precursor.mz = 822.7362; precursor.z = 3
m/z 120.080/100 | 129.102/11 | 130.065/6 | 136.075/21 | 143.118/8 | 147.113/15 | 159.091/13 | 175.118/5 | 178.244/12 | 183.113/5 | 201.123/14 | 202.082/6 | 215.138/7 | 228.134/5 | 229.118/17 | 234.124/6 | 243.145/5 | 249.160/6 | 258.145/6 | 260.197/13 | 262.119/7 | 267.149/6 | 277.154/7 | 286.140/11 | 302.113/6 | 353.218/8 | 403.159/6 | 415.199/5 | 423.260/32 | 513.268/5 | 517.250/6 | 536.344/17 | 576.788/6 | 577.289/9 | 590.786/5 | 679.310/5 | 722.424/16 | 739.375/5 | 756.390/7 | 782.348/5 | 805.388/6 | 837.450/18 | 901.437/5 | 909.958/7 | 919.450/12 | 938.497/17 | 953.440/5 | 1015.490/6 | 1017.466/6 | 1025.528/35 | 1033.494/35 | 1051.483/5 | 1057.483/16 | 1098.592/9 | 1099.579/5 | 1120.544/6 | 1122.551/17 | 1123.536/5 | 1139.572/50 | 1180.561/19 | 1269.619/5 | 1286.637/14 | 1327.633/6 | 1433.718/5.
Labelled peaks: 147.113 (y(1)); 260.197 (y(2)); 423.260 (y(3)); 536.344 (y(4)); 722.424 (y(5)); 837.450 (y(6)); 938.497 (y(7)); 1025.528 (y(8)); 1139.572 (y(9)); 1286.637 (y(10)); 1433.718 (y(11)); 229.118 (b(2)); 286.140 (b(3)); 513.268 (b(5)); 756.390 (b(7)); 919.450 (b(8)); 1033.494 (b(9)); 517.250 (b(9)(2+)); 1180.561 (b(10)); 590.786 (b(10)(2+)); 1327.633 (b(11)); 129.102 (y(1)-H2O); 1122.551 (y(9)-NH3); 1269.619 (y(10)-NH3); 901.437 (b(8)-H2O); 1015.490 (b(9)-H2O); 201.123 (a(2)); 258.145 (a(3)); 202.082 (internal NS); 228.134 (internal IN); 234.124 (internal NF-CO); 243.145 (internal NK); 249.160 (internal LY-CO); 262.119 (internal NF); 277.154 (internal LY); 302.113 (internal DW); 403.159 (internal TDW); 415.199 (internal DWL); 120.080 (imm F); 136.075 (imm Y); 159.091 (imm W)
Sequence: LN[Deamidated]GINKDYNFFNSTDWLYLK [0.95]
Mods: deamidation on N2
Mass error: -1.4 ppm
Bonds covered: 16 of 19
Residues whose order the peaks leave open: L1-N2, I4-N5, K6-D7

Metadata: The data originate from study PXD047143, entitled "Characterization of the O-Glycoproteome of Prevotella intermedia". The sample originates from Prevotella intermedia ATCC 25611 = DSM 20706. Conditions of this sample: strain: ATCC 25611. Protein digestion was performed with trypsin. Run on Orbitrap Fusion Lumos.